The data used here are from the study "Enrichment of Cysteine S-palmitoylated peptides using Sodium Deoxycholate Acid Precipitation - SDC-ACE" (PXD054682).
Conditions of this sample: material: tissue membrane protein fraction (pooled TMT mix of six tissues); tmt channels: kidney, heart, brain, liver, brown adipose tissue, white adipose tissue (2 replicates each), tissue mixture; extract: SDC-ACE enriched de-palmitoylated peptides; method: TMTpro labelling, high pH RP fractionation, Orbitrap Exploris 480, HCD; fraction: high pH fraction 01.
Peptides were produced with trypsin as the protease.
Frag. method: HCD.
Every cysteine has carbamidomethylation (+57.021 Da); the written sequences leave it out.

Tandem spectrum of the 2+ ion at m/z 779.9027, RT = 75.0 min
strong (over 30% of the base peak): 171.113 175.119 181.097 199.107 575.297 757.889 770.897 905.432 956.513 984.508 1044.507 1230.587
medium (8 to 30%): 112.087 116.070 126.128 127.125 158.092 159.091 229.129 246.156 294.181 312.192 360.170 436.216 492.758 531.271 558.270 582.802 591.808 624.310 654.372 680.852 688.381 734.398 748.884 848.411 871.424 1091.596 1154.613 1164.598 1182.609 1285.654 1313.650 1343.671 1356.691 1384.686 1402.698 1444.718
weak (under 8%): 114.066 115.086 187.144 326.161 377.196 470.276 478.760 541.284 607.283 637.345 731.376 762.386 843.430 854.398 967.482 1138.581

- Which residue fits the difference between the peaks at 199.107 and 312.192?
  Delta = 113.085; match: leucine or isoleucine (L/I) (residue mass 113.084).

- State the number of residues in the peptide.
  13 residues in total.

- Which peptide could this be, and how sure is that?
  PTLWRGCIPTMAR (confidence 99%)

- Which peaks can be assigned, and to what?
  905.432 -> y8, 175.119 -> y1, 770.897 -> parent-H2O^2, 956.513 -> a8, 575.297 -> y5, 1230.587 -> y10-NH3, 984.508 -> b8, 1044.507 -> y9-NH3, 181.097 -> b2-H2O, 199.107 -> b2, 171.113 -> a2, 1356.691 -> a12, 294.181 -> b3-H2O, 558.270 -> y5-NH3, 1343.671 -> y11-NH3, 871.424 -> b7, 159.091 -> imm. W, 1444.718 -> y12-NH3, 158.092 -> y1-NH3, 312.192 -> b3, 654.372 -> b5, 1182.609 -> b10, 1384.686 -> b12, 229.129 -> y2-NH3, 688.381 -> y6, 848.411 -> y7, 1285.654 -> a11, 112.087 -> imm. R-NH3, 624.310 -> y10^2, 680.852 -> y11^2, 1313.650 -> b11, 360.170 -> y3-NH3, 492.758 -> b8^2, 436.216 -> b7^2, 582.802 -> b10-H2O^2, 1154.613 -> a10, 246.156 -> y2, 591.808 -> b10^2, 531.271 -> y9^2, 1164.598 -> b10-H2O, 637.345 -> b5-NH3, 731.376 -> y12^2, 854.398 -> b7-NH3, 843.430 -> a7, 967.482 -> b8-NH3, 541.284 -> b9^2, 377.196 -> y3

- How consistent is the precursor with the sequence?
  Theoretical m/z 779.9027; mass error 0.0 ppm.

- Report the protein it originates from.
  Mitochondrial 2-oxoglutarate/malate carrier protein (Slc25a11, Q9CR62, Mus musculus), residues 178 to 190.

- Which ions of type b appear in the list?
  b2, b3, b5, b7, b8, b9, b10, b11 and b12.

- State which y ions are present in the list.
  y1, y2, y3, y5, y6, y7, y8, y9, y10, y11 and y12.